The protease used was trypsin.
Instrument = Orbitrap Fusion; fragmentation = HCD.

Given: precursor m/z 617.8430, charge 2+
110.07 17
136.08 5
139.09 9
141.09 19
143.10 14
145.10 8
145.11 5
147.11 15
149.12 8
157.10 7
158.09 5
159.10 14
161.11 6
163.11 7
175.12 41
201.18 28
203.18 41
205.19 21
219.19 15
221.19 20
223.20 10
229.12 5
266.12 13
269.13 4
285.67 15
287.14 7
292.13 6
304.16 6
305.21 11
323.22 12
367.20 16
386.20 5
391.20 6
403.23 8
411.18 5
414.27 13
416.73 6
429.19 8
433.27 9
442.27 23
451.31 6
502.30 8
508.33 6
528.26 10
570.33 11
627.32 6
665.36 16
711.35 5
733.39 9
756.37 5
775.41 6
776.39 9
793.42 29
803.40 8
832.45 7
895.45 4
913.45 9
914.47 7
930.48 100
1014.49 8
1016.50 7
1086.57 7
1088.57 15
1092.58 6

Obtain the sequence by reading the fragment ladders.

The precursor at m/z 617.8430, charge 2+, has a neutral mass of 1233.671 Da.

y-ion ladder, read starting at the C-terminus, from H2O plus a proton (19.018):
y1 175.12: +156.10 = R
y2 304.16: +129.04 = E
y3 403.23: +99.07 = V
y4 502.30: +99.07 = V
y5 665.36: +163.06 = Y
y6 793.42: +128.06 = Q
Subtract the last y ion from the whole peptide (MH+): 441.26 = H with the terminal +304.21

For the b series, read from the N-terminus and start from a proton (1.007):
b1 442.27: +441.26 = H with the terminal +304.21
b2 570.33: +128.06 = Q
b3 733.39: +163.06 = Y
b4 832.45: +99.06 = V
The whole peptide (MH+ - H2O) lies 384.22 above the last b ion, matching a stretch that the mass alone does not identify

The matched peptide is [iTRAQ8plex]-HQYVVER, calculated mass 1233.677 Da.

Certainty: confident, 99%
Identified fragments: immonium H = 110.07; immonium Y = 136.08; y1-NH3 = 158.09; y1 = 175.12; y2-NH3 = 287.14; y2 = 304.16; y3-NH3 = 386.20; QYV internal = 391.20; y3 = 403.23; a1 = 414.27; b4(2+) = 416.73; b1 = 442.27; y4 = 502.30; b2 = 570.33; y5 = 665.36; b3 = 733.39; y6-H2O = 775.41; y6-NH3 = 776.39; y6 = 793.42; b4 = 832.45